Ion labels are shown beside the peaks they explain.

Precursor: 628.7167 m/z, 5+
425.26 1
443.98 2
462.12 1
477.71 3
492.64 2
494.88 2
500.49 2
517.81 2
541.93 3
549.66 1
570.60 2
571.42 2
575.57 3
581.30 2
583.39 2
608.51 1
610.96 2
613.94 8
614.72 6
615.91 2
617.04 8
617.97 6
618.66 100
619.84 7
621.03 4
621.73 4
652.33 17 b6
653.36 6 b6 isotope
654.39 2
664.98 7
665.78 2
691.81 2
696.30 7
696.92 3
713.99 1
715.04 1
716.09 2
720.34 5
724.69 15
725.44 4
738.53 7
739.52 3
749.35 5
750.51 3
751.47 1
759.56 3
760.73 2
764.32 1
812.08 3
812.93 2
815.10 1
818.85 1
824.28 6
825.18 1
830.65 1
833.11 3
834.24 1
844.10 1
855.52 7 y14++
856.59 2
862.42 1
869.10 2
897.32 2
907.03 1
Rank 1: VKIPVDPKPEEPTSFFYMSEDALEKDK
Chance of being right: 90%
Alternatives: none found
PTMs: none
Monoisotopic mass: 3138.5471 Da
Precursor mass error: -0.0 ppm
Bond coverage: 2 of 26
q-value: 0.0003
Protein match: Arb2 domain-containing protein (CGI_10003651, K1R8U3)
Protein positions: 176-202
Protein's organism: Magallana gigas

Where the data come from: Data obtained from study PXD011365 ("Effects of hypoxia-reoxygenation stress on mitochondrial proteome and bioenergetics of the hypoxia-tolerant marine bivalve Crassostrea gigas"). Sample species: Magallana gigas. Recorded for this sample: material: gill mitochondria; extract: phosphoprotein-enriched mitochondrial proteins. Protein digestion was performed with trypsin. Which fragmentation method? CID. The fragment scans are low resolution (about ±0.5 m/z).